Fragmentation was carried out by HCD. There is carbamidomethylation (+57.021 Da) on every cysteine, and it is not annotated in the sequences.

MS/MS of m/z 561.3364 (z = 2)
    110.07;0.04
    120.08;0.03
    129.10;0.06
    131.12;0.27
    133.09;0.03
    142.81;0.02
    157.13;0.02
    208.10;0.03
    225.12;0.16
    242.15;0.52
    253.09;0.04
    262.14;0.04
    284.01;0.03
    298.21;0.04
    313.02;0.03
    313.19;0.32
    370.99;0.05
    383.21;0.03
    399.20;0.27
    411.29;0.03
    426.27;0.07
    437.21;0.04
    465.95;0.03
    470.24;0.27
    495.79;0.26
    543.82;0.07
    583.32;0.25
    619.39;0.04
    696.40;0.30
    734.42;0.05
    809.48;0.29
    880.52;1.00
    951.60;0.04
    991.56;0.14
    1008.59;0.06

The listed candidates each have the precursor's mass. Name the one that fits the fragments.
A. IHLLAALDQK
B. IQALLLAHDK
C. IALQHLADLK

B fits best. Matched b and y ion counts: 2 for A, 11 for B and 4 for C.

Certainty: secure, 99%
Peak identities: y8 at 880.52; b2 at 242.15; b3 at 313.19; y6 at 696.40; y7 at 809.48; y4 at 470.24; y3 at 399.20; y9-H2O^2 at 495.79; y5 at 583.32; b2-NH3 at 225.12; y9-NH3 at 991.56; b4 at 426.27; y1-H2O at 129.10; y9 at 1008.59; ALL internal at 298.21; HD internal at 253.09; y2 at 262.14; imm(H) at 110.07